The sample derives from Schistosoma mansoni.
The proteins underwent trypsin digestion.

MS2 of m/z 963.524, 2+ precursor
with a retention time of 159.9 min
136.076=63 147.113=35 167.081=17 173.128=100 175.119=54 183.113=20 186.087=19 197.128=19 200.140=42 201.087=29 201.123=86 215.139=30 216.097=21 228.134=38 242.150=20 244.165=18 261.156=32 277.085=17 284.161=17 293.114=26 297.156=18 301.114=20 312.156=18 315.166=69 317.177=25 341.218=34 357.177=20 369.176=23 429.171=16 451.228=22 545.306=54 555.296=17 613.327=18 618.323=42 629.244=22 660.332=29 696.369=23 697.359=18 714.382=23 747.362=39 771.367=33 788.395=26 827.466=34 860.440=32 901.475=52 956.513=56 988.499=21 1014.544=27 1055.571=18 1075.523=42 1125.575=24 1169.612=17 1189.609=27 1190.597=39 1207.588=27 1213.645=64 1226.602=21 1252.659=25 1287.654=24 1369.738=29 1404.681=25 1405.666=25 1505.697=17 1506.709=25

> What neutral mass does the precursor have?
1925.033 Da, where the mass equals 2 times (m/z − 1.00728).

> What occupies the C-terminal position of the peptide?
K = lysine.

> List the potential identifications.
SLNIEGVAQLIQDGQVNK - fairly high

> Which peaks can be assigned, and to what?
147.113 (y1) | 173.128 (a2) | 183.113 (b2-H2O) | 201.123 (b2) | 228.134 (internal GVA) | 261.156 (y2) | 297.156 (b3-H2O) | 301.114 (internal QDG) | 315.166 (b3) | 341.218 (internal LNI) | 357.177 (internal NIE) | 429.171 (internal QDGQ) | 545.306 (y5) | 660.332 (y6) | 771.367 (y7-NH3) | 788.395 (y7) | 901.475 (y8) | 1213.645 (y11) | 1369.738 (y13)